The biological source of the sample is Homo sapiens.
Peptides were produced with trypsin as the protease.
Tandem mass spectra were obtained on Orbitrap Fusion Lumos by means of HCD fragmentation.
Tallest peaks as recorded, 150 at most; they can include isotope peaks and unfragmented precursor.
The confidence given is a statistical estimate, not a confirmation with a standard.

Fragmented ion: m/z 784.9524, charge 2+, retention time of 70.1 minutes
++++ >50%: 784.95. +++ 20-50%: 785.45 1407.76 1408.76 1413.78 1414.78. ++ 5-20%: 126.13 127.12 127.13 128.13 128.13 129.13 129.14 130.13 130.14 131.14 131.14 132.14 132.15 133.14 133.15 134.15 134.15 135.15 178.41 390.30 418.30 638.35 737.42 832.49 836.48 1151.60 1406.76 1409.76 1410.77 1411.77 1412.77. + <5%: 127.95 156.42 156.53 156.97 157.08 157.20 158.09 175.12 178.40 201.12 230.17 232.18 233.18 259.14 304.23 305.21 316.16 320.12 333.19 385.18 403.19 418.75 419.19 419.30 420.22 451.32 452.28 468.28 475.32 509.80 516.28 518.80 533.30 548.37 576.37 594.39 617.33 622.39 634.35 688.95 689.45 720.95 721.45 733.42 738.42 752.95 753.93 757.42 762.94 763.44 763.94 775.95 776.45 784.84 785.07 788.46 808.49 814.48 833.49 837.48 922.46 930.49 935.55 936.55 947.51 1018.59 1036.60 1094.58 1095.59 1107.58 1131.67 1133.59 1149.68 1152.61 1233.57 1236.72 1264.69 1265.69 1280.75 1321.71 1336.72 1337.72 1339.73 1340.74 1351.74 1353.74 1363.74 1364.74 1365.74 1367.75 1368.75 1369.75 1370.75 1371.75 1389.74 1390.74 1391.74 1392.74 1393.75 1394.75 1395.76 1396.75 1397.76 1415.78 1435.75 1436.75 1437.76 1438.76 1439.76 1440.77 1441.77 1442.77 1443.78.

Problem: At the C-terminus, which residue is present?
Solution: The residue is arginine (R).

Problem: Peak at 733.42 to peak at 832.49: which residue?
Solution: Observed 99.07, residue mass 99.07, matched to valine (V).

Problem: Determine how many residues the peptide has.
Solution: The peptide is 12 residues long.

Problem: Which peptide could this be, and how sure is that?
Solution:
- [+304.2071]-IGFDVVTLSGTR [0.99]

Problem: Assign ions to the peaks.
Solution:
- 126.13: tag reporter
- 127.12: tag reporter
- 127.13: tag reporter
- 128.13: tag reporter
- 128.13: tag reporter
- 129.13: tag reporter
- 129.14: tag reporter
- 130.13: tag reporter
- 130.14: tag reporter
- 131.14: tag reporter
- 131.14: tag reporter
- 132.14: tag reporter
- 132.15: tag reporter
- 133.14: tag reporter
- 133.15: tag reporter
- 134.15: tag reporter
- 134.15: tag reporter
- 135.15: tag reporter
- 158.09: y1-NH3
- 175.12: y1
- 259.14: y2-NH3
- 305.21: cleaved tag
- 316.16: y3-NH3
- 320.12: internal GFD
- 333.19: y3
- 390.30: a1
- 403.19: y4-NH3
- 418.30: b1
- 419.19: internal GFDV
- 419.30: b1 isotope
- 420.22: y4
- 475.32: b2
- 516.28: y5-NH3
- 533.30: y5
- 594.39: a3
- 617.33: y6-NH3
- 622.39: b3
- 634.35: y6
- 733.42: y7
- 737.42: b4
- 738.42: b4 isotope
- 775.95: precursor-H2O++
- 776.45: precursor-H2O++ isotope
- 784.95: precursor++
- 785.45: precursor++ isotope
- 808.49: a5
- 814.48: y8-H2O
- 832.49: y8
- 833.49: y8 isotope
- 836.48: b5
- 837.48: b5 isotope
- 930.49: y9-NH3
- 935.55: b6
- 936.55: b6 isotope
- 947.51: y9
- 1018.59: b7-H2O
- 1036.60: b7
- 1094.58: y10
- 1095.59: y10 isotope
- 1131.67: b8-H2O
- 1133.59: y11-H2O
- 1149.68: b8
- 1151.60: y11
- 1152.61: y11 isotope
- 1236.72: b9